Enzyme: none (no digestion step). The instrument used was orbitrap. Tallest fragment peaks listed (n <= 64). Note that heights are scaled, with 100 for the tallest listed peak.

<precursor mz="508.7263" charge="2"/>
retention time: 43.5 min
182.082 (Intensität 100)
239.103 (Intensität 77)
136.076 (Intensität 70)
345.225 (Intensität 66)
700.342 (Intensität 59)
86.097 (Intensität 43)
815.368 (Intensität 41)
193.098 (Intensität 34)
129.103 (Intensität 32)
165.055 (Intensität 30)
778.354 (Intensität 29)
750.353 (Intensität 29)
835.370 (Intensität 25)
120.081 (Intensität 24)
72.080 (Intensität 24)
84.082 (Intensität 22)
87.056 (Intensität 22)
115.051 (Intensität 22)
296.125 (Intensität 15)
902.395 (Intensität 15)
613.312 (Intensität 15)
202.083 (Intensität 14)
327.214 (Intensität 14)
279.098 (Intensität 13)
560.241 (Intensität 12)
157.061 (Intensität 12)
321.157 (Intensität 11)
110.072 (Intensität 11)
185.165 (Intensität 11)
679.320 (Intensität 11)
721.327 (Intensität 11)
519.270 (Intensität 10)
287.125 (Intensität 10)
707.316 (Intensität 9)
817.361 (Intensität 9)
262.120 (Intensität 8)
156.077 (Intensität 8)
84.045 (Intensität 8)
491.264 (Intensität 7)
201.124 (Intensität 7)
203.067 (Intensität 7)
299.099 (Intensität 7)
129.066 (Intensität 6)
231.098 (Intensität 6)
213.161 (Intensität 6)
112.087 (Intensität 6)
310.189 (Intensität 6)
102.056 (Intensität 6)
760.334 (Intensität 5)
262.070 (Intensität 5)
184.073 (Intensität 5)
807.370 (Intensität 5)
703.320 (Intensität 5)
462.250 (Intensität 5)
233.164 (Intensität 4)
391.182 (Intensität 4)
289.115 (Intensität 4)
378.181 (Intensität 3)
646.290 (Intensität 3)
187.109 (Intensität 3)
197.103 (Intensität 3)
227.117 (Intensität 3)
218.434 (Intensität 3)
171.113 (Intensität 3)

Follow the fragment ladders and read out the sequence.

A precursor at m/z 508.7263 with charge 2+ means a neutral mass of 1015.438 Da.

y ladder, read from the C-terminal end, beginning with water plus a proton (19.018):
y1 182.082: +163.064 = Y
y2 239.103: +57.021 = G
y? 613.312: +374.209 = residues left unassigned
y? 700.342: +87.030 = S
y? 815.368: +115.026 = D
y? 902.395: +87.027 = S
The whole peptide (MH+) lies 114.05 above the last y ion, matching maybe N, or G + G

The b-ion series, read from the N-terminus, with a start of 1.007 (one proton):
b? 115.051: +114.044 = maybe N, or G + G
b? 202.083: +87.032 = S
b? 560.241: +358.158 = residues left unassigned
b? 707.316: +147.075 = F
b? 778.354: +71.038 = A
b? 835.370: +57.016 = G
Last b -> MH+ - H2O (whole peptide): 163.06 = Y

b 560.241 plus y 613.312 differs from the neutral mass plus two protons by 156.10 = R

The steps fix [114.044]SDSRFAGY, where a mass stands for residues that they leave open.

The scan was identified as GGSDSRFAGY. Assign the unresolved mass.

114.044 Da is GG, whose residues add up to 114.043.
Its calculated mass is 1015.436 Da, and the precursor gives 1015.438.

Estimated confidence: high, 99%
Fragment matches: 87.056 -> a2, 112.087 -> imm R-NH3, 115.051 -> b2, 120.081 -> imm F, 129.066 -> internal AG, 136.076 -> imm Y, 182.082 -> y1, 184.073 -> b3-H2O, 202.083 -> b3, 203.067 -> internal SD, 239.103 -> y2, 299.099 -> b4-H2O, 462.250 -> internal SRFA, 560.241 -> b6, 613.312 -> y5, 679.320 -> a7, 700.342 -> y6, 707.316 -> b7, 750.353 -> a8, 760.334 -> b8-H2O, 778.354 -> b8, 815.368 -> y7, 817.361 -> b9-H2O, 835.370 -> b9, 902.395 -> y8